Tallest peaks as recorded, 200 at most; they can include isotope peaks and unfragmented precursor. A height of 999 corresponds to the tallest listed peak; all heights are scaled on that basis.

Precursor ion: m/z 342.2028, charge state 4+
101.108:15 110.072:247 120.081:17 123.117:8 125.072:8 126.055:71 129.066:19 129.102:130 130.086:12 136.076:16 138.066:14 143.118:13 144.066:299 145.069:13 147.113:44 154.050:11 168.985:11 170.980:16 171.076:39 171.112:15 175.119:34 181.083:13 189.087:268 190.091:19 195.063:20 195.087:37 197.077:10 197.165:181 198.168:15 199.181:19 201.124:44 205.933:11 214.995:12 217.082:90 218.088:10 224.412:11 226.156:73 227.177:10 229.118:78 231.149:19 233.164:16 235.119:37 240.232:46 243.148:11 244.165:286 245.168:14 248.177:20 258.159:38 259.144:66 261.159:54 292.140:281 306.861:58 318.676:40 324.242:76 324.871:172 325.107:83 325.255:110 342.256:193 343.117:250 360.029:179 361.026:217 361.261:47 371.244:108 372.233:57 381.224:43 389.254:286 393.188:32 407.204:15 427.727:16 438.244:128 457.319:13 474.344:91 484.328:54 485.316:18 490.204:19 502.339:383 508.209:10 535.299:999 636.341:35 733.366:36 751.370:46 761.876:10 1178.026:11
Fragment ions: 147.11 = y1+, 244.17 = y2+, 381.22 = y3+, 438.24 = y4+, 535.30 = y5+, 636.34 = y6+, 318.68 = y6++, 751.37 = y7+, 389.25 = b3+, 502.34 = b4+, 129.10 = y1-H2O+, 130.09 = y1-NH3+, 226.16 = y2-H2O+, 733.37 = y7-H2O+, 258.16 = b2-H2O+, 259.14 = b2-NH3+, 371.24 = b3-H2O+, 484.33 = b4-H2O+, 485.32 = b4-NH3+, 101.11 = a1+, 248.18 = a2+, 361.26 = a3+, 474.34 = a4+, 189.09 = internal-DT-CO, 195.09 = internal-GH, 199.18 = internal-LL-CO, 201.12 = internal-ID-CO, 217.08 = internal-DT, 227.18 = internal-LL, 229.12 = internal-ID, 233.16 = internal-FL-CO, 235.12 = internal-HP, 261.16 = internal-FL, 292.14 = internal-PGH, 393.19 = internal-TPGH, 110.07 = Imm-H, 120.08 = Imm-F, 190.09 = internal-DT-CO 13C, 218.09 = internal-DT 13C, 245.17 = y2+ 13C
Matches: {"KFLLIDTPGHPK": "99%"}
Modifications: none; Elemental formula: C65H104N16O16; Bond coverage: 9 of 11; Source protein: Signal recognition particle receptor subunit beta (SMACR_09603, A0A8S8ZKY3); Protein's organism: Sordaria macrospora; Measured neutral mass: 1364.782 Da; Order not fixed by the main ion series: K1-L3

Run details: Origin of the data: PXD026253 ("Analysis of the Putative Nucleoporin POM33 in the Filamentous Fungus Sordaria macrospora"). The sample was obtained from Sordaria macrospora. Conditions of this sample: material: mycelium; medium: biomalt maize medium (BMM), liquid; time: 3 days growth; extract: anti-TagRFP-T pulldown, in-gel tryptic digest. Proteins were proteolysed with trypsin. MS/MS acquired on Q Exactive HF. Fragment m/z values are singly charged equivalents where a charge could be assigned, and as recorded otherwise.